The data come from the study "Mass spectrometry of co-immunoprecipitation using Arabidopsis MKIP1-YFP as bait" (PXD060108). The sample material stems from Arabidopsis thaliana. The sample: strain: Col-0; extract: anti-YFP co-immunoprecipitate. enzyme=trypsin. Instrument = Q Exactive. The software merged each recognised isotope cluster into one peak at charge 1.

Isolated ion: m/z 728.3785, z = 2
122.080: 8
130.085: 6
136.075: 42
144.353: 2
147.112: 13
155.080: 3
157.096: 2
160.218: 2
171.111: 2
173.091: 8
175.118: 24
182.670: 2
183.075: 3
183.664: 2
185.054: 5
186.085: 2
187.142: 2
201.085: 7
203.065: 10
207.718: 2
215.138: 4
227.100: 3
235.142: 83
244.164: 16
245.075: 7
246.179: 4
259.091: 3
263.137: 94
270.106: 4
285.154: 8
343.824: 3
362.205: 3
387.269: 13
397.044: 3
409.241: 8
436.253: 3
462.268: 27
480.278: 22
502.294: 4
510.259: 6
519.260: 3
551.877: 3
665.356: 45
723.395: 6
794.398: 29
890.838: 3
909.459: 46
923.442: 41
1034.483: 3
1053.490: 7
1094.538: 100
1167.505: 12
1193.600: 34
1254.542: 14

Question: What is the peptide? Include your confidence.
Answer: VYVGQGESGVAYVK
Certainty: very high, 99%

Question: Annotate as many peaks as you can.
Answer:
- y1+, 147.112
- y2+, 246.179
- y3+, 409.241
- y4+, 480.278
- y7+, 723.395
- y9+, 909.459
- y10++, 519.260
- y11+, 1094.538
- y12+, 1193.600
- b2+, 263.137
- b3+, 362.205
- y1-NH3+, 130.085
- y4-H2O+, 462.268
- y10-H2O++, 510.259
- a2+, 235.142
- int VG, 157.096
- int VA, 171.111
- int GQ, 186.085
- int VGQ, 285.154
- Imm-Y, 136.075

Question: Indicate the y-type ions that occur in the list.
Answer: y1, y2, y3, y4, y7, y9, y10, y11 and y12.

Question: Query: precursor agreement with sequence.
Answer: The computed m/z is 728.3775; the error is therefore +1.3 ppm.

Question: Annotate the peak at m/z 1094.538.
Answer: The peak at m/z 1094.538 is assigned to y11+, which represents the last 11 residues (GQGESGVAYVK), charge 1+.

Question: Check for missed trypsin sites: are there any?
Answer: Count: 0.